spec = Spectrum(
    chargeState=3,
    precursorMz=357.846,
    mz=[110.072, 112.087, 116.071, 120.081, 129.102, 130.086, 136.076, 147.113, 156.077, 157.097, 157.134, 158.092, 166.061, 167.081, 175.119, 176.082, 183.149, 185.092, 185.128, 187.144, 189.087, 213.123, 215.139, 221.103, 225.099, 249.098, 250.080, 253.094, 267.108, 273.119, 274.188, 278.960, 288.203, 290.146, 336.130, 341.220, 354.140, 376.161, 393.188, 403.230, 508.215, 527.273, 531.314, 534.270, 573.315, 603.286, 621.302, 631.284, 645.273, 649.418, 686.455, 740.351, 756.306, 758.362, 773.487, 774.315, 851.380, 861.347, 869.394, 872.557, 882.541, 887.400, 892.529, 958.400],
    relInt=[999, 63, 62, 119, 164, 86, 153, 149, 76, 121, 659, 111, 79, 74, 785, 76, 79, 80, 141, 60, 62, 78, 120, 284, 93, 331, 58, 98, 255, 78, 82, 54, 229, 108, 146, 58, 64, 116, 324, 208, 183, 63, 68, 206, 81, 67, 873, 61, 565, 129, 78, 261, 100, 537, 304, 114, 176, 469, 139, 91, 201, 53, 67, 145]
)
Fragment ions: 175.119 is y1 +R | 290.146 is y2 +D | 403.230 is y3 +L | 534.270 is y4 +M | 621.302 is y5 +S | 758.362 is y6 +H | 887.400 is y7 +E | 185.128 is b2 +AL | 158.092 is y1-NH3 | 273.119 is y2-NH3 | 603.286 is y5-H2O | 740.351 is y6-H2O | 869.394 is y7-H2O | 157.134 is a2 | 225.099 is int HS | 249.098 is int EH-H2O | 267.108 is int EH | 336.130 is int EHS-H2O | 354.140 is int EHS | 110.072 is H immonium | 112.087 is R-NH3 immonium
Peptide: ALEHSMLDR
Certainty: secure, 99%
Chemical formula: C44H74N14O15S
Theoretical neutral mass: 1070.5179 Da
Intensity explained: 51%
Bond coverage: 7 of 8
Neutral mass: 1070.516 Da
Residues the ladder does not order: A1-L2

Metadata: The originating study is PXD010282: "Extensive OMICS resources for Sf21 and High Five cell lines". Organisms in this study: Spodoptera frugiperda and Trichoplusia ni. Experimental condition: strain: Sf21; material: cells; extract: tryptic peptides, high pH reversed-phase prefractionated; method: MaxQuant Andromeda peak list, HCD FTMS. The proteins were cleaved with trypsin. Processing: isotope clusters collapsed and converted to charge 1; other peaks left as measured.